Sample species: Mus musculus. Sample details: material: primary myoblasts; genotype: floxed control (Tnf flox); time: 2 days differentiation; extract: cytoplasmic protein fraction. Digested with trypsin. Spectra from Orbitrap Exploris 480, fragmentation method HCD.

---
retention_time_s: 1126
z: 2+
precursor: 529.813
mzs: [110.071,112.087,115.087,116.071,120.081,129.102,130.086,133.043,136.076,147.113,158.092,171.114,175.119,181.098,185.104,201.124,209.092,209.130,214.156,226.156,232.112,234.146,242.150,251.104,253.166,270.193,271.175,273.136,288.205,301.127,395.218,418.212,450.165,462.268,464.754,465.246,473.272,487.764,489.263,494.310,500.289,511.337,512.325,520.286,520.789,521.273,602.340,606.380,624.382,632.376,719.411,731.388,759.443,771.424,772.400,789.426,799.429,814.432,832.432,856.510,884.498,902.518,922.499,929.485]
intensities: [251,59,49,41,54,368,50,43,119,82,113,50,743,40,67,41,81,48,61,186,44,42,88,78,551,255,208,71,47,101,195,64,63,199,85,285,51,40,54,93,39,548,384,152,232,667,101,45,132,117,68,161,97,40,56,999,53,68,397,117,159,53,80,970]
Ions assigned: 112.087 (immonium R-NH3) | 158.092 (y_1-NH3) | 175.119 (y_1) | 253.166 (b_2-NH3) | 270.193 (b_2) | 271.175 (y_2-NH3) | 288.205 (y_2) | 395.218 (y_6++) | 494.310 (b_4-NH3) | 511.337 (b_4) | 771.424 (b_6) | 772.400 (y_6-NH3) | 789.426 (y_6) | 856.510 (a_7) | 884.498 (b_7) | 902.518 (y_7)
What it could be: {"RIQLEMLR": "75%"}
Probably mixed in: KPTEIQWR, charge 2, m/z 529.29; its peaks: 226.156 (b_2) | 602.340 (y_4) | 731.388 (y_5) | 832.432 (y_6) | 929.485 (y_7)